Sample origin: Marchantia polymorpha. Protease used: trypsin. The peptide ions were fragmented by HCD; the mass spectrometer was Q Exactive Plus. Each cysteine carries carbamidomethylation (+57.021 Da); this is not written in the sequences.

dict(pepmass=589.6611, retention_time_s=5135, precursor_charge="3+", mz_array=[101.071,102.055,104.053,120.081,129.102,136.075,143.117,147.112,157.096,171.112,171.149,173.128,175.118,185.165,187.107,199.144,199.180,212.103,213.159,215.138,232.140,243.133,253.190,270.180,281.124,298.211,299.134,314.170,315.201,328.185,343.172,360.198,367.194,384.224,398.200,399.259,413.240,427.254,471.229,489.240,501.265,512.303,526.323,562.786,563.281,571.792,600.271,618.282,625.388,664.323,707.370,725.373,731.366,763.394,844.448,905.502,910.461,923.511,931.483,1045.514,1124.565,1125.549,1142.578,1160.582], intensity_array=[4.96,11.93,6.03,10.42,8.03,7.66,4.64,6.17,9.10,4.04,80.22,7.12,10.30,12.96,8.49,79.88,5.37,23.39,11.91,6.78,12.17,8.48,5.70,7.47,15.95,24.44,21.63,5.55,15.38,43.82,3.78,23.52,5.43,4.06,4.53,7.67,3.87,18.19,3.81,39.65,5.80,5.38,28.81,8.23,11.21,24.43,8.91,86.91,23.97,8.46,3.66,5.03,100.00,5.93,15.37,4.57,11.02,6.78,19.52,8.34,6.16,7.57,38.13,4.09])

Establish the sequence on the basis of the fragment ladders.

With a charge of 3+, the precursor at m/z 589.6611 amounts to 1765.961 Da as a neutral molecule.

The y-ion series, read from the C-terminus, with a start of 19.018 (water plus a proton):
y1 175.118: +156.100 = R
y2 232.140: +57.022 = G
y3 360.198: +128.058 = Q
y4 489.240: +129.042 = E
y5 618.282: +129.042 = E
y6 731.366: +113.084 = L/I
y7 844.448: +113.082 = L/I
y8 931.483: +87.035 = S
y10 1142.578: +211.095 = possibly N + P (order not shown)
Step from the final y ion to the whole peptide (MH+): 624.39 = an unread stretch

Reading the b ions from the N-terminus, with a proton (1.007) as the start:
b2 199.144: +198.137 = tentatively V + V
b3 298.211: +99.067 = V
b5 526.323: +228.112 = possibly D + L/I, or E + V, or M + P (order not shown)
b6 625.388: +99.065 = V
b? 923.511: +298.123 = an unread stretch

Together the steps give [gap 198.137]V[gap 228.112]V[gap 211.095]SLLEEQGR, with each open stretch written as its mass. L = Leu or Ile.

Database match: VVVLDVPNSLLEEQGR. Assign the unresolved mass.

VV accounts for the 198.137 gap (calc. 198.137).
LD accounts for the 228.112 gap (calc. 228.111).
PN accounts for the 211.095 gap (calc. 211.096).
The whole peptide comes to 1765.957 Da, against 1765.961 measured.

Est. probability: 99%
Matched peaks:
| m/z | ion |
|---|---|
| 101.071 | immonium Q |
| 102.055 | immonium E |
| 171.149 | a2 |
| 175.118 | y1 |
| 185.165 | int VL-CO |
| 199.144 | b2 |
| 212.103 | int PN |
| 213.159 | int VL |
| 215.138 | int LE-CO |
| 232.140 | y2 |
| 243.133 | int LE |
| 281.124 | int PNS-H2O |
| 298.211 | b3 |
| 299.134 | int PNS |
| 328.185 | int VLD |
| 343.172 | y3-NH3 |
| 360.198 | y3 |
| 398.200 | int VPNS |
| 427.254 | int VVLD |
| 471.229 | y4-H2O |
| 489.240 | y4 |
| 526.323 | b5 |
| 562.786 | y10-H2O++ |
| 563.281 | y10-NH3++ |
| 571.792 | y10++ |
| 600.271 | y5-H2O |
| 618.282 | y5 |
| 625.388 | b6 |
| 731.366 | y6 |
| 844.448 | y7 |
| 905.502 | b9-H2O |
| 923.511 | b9 |
| 931.483 | y8 |
| 1124.565 | y10-H2O |
| 1125.549 | y10-NH3 |
| 1142.578 | y10 |